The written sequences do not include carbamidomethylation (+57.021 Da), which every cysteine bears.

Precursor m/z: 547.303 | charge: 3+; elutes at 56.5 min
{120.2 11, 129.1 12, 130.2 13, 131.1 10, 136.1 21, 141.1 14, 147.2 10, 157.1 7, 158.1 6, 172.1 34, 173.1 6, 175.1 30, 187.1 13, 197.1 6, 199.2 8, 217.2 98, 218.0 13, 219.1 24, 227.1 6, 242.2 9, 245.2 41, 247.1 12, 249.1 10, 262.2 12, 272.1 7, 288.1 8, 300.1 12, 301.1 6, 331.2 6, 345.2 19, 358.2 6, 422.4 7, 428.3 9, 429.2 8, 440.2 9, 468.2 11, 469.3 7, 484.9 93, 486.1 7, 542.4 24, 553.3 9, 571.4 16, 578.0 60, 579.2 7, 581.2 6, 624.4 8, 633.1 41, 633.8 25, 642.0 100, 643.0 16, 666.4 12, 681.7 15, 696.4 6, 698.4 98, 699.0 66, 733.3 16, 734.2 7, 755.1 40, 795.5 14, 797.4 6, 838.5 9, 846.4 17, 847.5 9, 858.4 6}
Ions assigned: y1 175.1, y2 288.1, y3 345.2, y5 571.4, y9++ 484.9, y10++ 542.4, y11++ 578.0, y12++ 642.0, y13++ 698.4, y14++ 755.1, b2 245.2, b3 358.2, b14++ 733.3, y1-H2O 157.1, y5-H2O 553.3, b2-H2O 227.1, b4-H2O 468.2, a2 217.2, y8++ or y12+++ 428.3
Matches: {"MLIQADLGARPEGLR": "near certain"}
Modified residues: none | Monoisotopic mass: 1638.8876 Da | Explained intensity: 54% | Bond coverage: 10 of 14 | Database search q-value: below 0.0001 | Precursor neutral mass: 1638.887 Da | Residues whose order the peaks leave open: L7-R10, P11-E12

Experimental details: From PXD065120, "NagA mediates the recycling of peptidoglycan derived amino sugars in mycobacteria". Species: Mycolicibacterium smegmatis. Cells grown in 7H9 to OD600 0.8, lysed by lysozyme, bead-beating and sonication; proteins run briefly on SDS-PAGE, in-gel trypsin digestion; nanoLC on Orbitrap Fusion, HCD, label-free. The sample: material: whole cells; medium: Middlebrook 7H9; time: mid-exponential phase (OD600 0.8); genotype: nagA deletion mutant. Protease for the digest: trypsin. Measurements were performed with Orbitrap Fusion as the instrument. MS2 resolution: low (0.5 m/z tolerance).